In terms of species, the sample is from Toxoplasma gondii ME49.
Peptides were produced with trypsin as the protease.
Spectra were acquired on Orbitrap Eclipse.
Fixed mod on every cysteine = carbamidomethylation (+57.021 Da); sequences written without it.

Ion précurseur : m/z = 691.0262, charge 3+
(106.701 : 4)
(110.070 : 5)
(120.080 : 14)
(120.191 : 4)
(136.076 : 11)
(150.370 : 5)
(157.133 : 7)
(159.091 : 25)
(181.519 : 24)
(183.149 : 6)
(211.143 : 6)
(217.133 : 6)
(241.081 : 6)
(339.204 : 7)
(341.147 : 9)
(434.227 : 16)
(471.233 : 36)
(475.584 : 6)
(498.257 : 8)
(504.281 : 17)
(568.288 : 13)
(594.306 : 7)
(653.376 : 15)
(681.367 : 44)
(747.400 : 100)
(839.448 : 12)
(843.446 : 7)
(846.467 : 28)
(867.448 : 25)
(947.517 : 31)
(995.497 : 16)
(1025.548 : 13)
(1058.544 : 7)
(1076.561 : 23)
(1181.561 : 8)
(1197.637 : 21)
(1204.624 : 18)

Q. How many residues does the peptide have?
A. Residues: 18.

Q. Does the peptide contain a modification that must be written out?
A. Modifications to report: none.

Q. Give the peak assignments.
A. [(747.40, "y7"), (681.37, "b6"), (471.23, "b4"), (947.52, "y9"), (846.47, "y8"), (867.45, "b7"), (159.09, "W immonium"), (1076.56, "y10"), (1204.62, "y11"), (504.28, "y4"), (434.23, "b7^2"), (995.50, "b8"), (653.38, "a6"), (568.29, "b5"), (839.45, "a7"), (498.26, "b8^2"), (1058.54, "y10-18"), (594.31, "y11-17^2"), (339.20, "int. QPL"), (211.14, "int. PL"), (183.15, "int. PL-28")]

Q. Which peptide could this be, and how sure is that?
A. ERGQPLWQETVGSVELSR
Match confidence: 99%

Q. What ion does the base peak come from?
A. m/z 747.400, ion y7, the last 7 residues (GSVELSR), charge 1+.

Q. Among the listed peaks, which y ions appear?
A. y4, y7, y8, y9, y10 and y11.

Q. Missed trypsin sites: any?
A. No cut occurred after R2, so the count is 1.

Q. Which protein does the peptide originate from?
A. Lectin family protein (TGME49_258950, S8F149), residues 155 to 172.